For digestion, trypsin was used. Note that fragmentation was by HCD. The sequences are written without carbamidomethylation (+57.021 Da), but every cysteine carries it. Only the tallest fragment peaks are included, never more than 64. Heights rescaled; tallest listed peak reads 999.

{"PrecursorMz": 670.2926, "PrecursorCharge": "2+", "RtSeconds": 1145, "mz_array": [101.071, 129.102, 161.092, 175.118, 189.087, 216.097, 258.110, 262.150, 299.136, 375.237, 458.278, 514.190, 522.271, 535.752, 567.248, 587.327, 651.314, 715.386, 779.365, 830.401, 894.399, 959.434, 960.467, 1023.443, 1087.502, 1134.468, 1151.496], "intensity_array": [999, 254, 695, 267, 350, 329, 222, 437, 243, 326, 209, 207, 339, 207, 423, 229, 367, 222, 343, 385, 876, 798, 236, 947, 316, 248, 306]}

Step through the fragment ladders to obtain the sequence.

Neutral precursor mass: 1338.571 Da, from m/z 670.2926 at charge 2+.

y ions, from the C-terminus, starting at water plus a proton (19.018):
y1 175.118: +156.100 = R
y2 262.150: +87.032 = S
y3 375.237: +113.087 = L/I
y4 522.271: +147.034 = M(+15.99)
y5 651.314: +129.043 = E
y6 779.365: +128.051 = Q
y7 894.399: +115.034 = D
y8 1023.443: +129.044 = E
y9 1151.496: +128.053 = Q
From the final y ion to the whole peptide (MH+): 188.08 = a gap that could be G + M, or S + T

So far the sequence reads <gap 188.08>QEDQEM[Oxidation]LSR, with masses in place of the unread parts. Any L could be I.

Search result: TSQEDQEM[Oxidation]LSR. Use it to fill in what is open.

The gap of 188.08 is TS, calculated 188.080.
Total: 1338.572 Da calculated, 1338.571 Da from the precursor.

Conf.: 99%
Fragment matches: 101.071 -> immonium Q, 1023.443 -> y8+, 894.399 -> y7+, 161.092 -> a2+, 262.150 -> y2+, 567.248 -> y9-H2O++, 830.401 -> y7-CH4SO+, 651.314 -> y5+, 189.087 -> b2+, 779.365 -> y6+, 522.271 -> y4+, 216.097 -> internal SQ, 375.237 -> y3+, 1087.502 -> y9-CH4SO+, 1151.496 -> y9+, 175.118 -> y1+, 1134.468 -> y9-NH3+, 299.136 -> b3-H2O+, 258.110 -> internal QE